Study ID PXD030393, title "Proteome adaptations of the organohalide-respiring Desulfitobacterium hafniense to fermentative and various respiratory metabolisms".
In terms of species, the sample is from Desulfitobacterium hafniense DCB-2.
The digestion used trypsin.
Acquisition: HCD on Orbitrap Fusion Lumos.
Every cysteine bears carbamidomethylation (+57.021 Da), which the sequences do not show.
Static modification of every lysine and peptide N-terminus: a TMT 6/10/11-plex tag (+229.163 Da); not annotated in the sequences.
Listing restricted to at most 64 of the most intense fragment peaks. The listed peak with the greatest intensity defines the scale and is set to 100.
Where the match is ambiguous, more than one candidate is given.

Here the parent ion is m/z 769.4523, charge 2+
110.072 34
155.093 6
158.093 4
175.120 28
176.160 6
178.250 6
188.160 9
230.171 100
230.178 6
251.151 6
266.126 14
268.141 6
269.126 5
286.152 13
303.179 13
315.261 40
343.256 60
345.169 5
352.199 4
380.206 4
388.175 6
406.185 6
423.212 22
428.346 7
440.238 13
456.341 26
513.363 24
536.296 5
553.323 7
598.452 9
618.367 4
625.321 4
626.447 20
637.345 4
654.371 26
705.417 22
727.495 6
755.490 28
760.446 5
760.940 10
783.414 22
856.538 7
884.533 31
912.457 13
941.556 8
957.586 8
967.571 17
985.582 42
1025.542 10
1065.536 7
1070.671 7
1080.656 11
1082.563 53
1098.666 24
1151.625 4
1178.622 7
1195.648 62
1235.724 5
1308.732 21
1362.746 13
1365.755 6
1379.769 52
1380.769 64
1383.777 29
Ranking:
1. LLGLEETLHQR (almost certain, 99%)
Calculated mass: 1536.8827 Da | Share of listed intensity explained: 75% | Backbone bonds with an ion: 10 of 10 | Protein match: ATPase AAA-2 domain protein (Dhaf_0389, B8G1T3) | Residues: 507-517 | Neutral mass: 1536.890 Da | Order not fixed by the main ion series: none
Ion assignments:
175.120	y1
303.179	y2
440.238	y3
553.323	y4
654.371	y5
783.414	y6
912.457	y7
1025.542	y8
1082.563	y9
1195.648	y10
343.256	b1
456.341	b2
513.363	b3
626.447	b4
755.490	b5
884.533	b6
985.582	b7
1098.666	b8
1235.724	b9
618.367	b9++
158.093	y1-NH3
286.152	y2-NH3
423.212	y3-NH3
536.296	y4-NH3
637.345	y5-NH3
1065.536	y9-NH3
1178.622	y10-NH3
967.571	b7-H2O
1080.656	b8-H2O
315.261	a1
428.346	a2
598.452	a4
727.495	a5
856.538	a6
957.586	a7
1070.671	a8
760.446	p-H2O++
760.940	p-NH3++
251.151	int. LH
266.126	int. HQ
352.199	int. TLH
110.072	imm H
230.171	cleaved tag